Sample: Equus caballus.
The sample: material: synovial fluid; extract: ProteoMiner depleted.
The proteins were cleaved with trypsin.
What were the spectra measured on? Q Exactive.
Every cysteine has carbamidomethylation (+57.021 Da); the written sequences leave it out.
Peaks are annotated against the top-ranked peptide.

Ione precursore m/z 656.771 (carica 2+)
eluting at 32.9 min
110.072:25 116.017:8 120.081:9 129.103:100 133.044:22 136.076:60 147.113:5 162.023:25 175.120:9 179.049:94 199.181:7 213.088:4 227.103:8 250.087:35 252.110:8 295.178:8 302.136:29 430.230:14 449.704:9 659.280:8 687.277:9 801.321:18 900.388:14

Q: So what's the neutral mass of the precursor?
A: 1311.527 Da; that is (m/z − 1.00728) times 2.

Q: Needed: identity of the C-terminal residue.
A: Cysteine, C.

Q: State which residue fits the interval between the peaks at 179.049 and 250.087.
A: The spacing of 71.038 matches alanine (A), whose residue mass is 71.037.

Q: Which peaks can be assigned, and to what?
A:
179.049,y1 +C
250.087,y2 +A
687.277,b6
801.321,b7 +N
900.388,b8 +V
659.280,a6
252.110,internal HN
110.072,Imm-H
133.044,Imm-C(cam)
136.076,Imm-Y

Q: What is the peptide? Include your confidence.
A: ADYEAHNVYAC - 0.99

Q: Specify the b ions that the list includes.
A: b6, b7 and b8.

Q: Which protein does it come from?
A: Ig-like domain-containing protein (A0A3Q2LJM7), residues 114 to 124 (shared; other genes: 3).

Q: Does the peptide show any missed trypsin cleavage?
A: Zero missed sites.